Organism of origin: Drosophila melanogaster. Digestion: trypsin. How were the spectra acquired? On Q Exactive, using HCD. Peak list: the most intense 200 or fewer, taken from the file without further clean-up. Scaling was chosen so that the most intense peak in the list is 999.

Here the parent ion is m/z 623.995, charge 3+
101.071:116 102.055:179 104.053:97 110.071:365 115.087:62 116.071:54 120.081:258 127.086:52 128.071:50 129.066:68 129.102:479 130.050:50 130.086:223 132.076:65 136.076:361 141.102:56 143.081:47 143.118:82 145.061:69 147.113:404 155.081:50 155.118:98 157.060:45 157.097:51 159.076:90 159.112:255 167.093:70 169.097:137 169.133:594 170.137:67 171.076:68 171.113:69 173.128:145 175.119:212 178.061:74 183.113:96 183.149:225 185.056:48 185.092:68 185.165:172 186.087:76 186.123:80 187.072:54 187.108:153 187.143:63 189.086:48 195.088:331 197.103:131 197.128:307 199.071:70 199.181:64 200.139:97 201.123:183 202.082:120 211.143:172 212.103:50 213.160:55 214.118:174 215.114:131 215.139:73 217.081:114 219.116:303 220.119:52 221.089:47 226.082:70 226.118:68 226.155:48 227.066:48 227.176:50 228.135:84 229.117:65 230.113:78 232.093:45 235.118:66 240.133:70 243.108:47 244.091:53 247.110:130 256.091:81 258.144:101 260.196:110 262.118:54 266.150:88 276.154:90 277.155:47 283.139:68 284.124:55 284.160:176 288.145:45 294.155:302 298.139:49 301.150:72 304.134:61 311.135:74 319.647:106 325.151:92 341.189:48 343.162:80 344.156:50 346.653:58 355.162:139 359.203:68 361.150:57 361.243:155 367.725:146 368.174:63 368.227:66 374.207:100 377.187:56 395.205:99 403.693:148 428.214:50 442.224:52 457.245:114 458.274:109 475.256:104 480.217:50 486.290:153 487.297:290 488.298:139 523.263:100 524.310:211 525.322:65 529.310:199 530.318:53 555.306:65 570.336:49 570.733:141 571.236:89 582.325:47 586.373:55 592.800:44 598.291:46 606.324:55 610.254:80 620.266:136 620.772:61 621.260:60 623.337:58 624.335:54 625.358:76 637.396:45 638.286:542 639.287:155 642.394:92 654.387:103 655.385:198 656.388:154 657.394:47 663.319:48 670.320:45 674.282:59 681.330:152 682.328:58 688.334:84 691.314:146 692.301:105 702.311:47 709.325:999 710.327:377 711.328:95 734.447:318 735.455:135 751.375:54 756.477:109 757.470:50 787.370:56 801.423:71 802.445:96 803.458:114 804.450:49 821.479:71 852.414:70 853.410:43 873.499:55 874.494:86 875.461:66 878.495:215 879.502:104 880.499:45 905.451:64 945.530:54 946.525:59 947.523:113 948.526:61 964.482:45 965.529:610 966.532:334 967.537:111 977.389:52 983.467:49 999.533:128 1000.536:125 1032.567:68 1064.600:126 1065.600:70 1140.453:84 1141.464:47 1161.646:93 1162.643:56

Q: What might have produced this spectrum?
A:
1. GHVTQDAPVSGSPIYTIK	very strong, 99%

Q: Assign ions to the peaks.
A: {"147.113": "y1", "260.196": "y2", "361.243": "y3", "524.310": "y4", "637.396": "y5", "734.447": "y6", "367.725": "y6(2+)", "821.479": "y7", "878.495": "y8", "965.529": "y9", "1064.600": "y10", "1161.646": "y11", "195.088": "b2", "294.155": "b3", "395.205": "b4", "523.263": "b5", "638.286": "b6", "319.647": "b6(2+)", "709.325": "b7", "355.162": "b7(2+)", "403.693": "b8(2+)", "905.451": "b9", "129.102": "y1-18", "130.086": "y1-17", "803.458": "y7-18", "804.450": "y7-17", "947.523": "y9-18", "377.187": "b4-18", "621.260": "b6-17", "311.135": "b6-17(2+)", "691.314": "b7-18", "692.301": "b7-17", "346.653": "b7-17(2+)", "167.093": "a2", "681.330": "a7", "141.102": "AP-28 internal", "145.061": "SG internal", "157.097": "SP-28 internal", "159.076": "DA-28 internal", "159.112": "VS-28 internal", "169.097": "AP internal", "169.133": "PV-28 internal", "173.128": "VT-28 internal", "183.113": "VT-18 internal", "183.149": "PI-28 internal", "185.092": "SP internal", "187.072": "DA internal", "187.108": "VS internal", "187.143": "TI-28 internal", "197.128": "PV internal", "201.123": "VT internal", "211.143": "PI internal", "212.103": "TQ-18 internal", "215.139": "TI internal", "230.113": "TQ internal", "232.093": "SGS internal", "244.091": "QD internal", "266.150": "PVS-18 internal", "277.155": "IY internal", "284.124": "DAP internal", "284.160": "PVS internal", "374.207": "PIY internal", "428.214": "PVSGS internal", "475.256": "PIYT internal", "101.071": "immonium Q", "110.071": "immonium H", "136.076": "immonium Y", "170.137": "PV-28 internal 13C", "368.227": "y6(2+) 13C", "639.287": "b6 13C", "682.328": "a7 13C", "710.327": "b7 13C", "711.328": "b7 13C2", "735.455": "y6 13C", "879.502": "y8 13C", "880.499": "y8 13C2", "948.526": "y9-18 13C", "966.532": "y9 13C", "967.537": "y9 13C2", "1065.600": "y10 13C", "1162.643": "y11 13C"}